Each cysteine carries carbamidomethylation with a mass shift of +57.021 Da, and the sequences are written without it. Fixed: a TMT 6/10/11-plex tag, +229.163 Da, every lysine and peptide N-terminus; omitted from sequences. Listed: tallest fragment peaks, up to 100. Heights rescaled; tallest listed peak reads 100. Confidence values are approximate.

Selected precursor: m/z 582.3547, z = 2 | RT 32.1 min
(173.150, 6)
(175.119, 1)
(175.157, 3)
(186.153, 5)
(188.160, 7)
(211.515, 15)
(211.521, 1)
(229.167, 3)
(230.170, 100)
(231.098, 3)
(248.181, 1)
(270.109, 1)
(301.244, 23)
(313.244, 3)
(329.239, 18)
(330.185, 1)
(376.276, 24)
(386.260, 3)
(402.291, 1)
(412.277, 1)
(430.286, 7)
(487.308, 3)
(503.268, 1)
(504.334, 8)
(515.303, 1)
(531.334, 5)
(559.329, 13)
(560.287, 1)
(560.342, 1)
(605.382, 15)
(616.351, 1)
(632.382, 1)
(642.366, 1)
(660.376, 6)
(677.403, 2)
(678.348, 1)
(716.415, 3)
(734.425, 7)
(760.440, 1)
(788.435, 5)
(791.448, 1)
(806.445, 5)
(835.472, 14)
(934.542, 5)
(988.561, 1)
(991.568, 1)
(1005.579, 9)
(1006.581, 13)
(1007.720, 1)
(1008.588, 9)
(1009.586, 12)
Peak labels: 376.276: y1 +K, 677.403: y4 +N(+0.98)VS, 734.425: y5 +G, 835.472: y6 +T, 329.239: b1 +V, 430.286: b2 +T, 487.308: b3 +G, 788.435: b6 +N(+0.98)VS, 660.376: y4-NH3, 716.415: y5-H2O, 412.277: b2-H2O, 301.244: a1, 402.291: a2, 760.440: a6, 230.170: whole tag
Plausible peptides: {"VTGN(+0.98)VSK": 0.55}

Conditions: The biological source of the sample is Mus musculus. Recorded for this sample: material: liver. Proteins were subjected to digestion with trypsin. Spectra were acquired on Q Exactive HF.